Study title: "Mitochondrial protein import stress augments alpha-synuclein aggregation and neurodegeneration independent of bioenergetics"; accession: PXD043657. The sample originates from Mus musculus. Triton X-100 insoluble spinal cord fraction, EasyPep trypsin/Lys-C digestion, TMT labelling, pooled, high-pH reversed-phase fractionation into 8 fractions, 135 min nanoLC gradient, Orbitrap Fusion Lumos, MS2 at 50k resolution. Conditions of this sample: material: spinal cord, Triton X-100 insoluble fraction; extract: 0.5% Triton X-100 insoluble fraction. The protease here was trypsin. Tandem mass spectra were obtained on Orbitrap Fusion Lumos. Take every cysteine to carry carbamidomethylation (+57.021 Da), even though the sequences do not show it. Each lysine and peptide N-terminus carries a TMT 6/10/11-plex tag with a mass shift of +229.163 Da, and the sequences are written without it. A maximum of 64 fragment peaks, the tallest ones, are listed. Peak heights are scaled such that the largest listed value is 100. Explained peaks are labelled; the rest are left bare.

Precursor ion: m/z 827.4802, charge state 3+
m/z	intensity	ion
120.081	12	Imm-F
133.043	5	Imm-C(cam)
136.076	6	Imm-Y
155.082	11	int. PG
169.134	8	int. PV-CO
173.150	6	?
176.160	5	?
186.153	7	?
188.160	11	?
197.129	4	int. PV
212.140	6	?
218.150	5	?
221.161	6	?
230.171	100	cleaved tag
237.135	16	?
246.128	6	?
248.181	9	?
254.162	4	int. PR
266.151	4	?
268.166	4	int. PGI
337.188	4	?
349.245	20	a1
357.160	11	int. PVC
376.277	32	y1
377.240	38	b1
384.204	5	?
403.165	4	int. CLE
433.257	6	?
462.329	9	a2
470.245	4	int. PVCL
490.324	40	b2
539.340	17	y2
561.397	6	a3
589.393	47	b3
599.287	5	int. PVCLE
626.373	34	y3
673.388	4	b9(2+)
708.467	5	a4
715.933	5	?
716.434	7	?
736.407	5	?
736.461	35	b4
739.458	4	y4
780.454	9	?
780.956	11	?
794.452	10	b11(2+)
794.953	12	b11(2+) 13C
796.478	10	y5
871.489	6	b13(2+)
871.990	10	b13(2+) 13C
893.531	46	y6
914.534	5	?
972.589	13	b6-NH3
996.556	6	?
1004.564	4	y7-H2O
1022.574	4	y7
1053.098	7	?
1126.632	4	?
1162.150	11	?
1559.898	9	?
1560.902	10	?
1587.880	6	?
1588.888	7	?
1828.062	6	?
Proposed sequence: FLVFPRPVCLEPGISYK
How sure: 99%
Modified residues: only the fixed ones | Monoisotopic mass: 2479.4067 Da | Mass error: +4.9 ppm | Explained intensity: 74% | Bonds covered: 12 of 16 | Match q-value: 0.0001 | Source protein: Laminin subunit beta-2 (Lamb2, Q61292) | Position in protein: 677-693 | Protein's organism: Mus musculus | Measured neutral mass: 2479.419 Da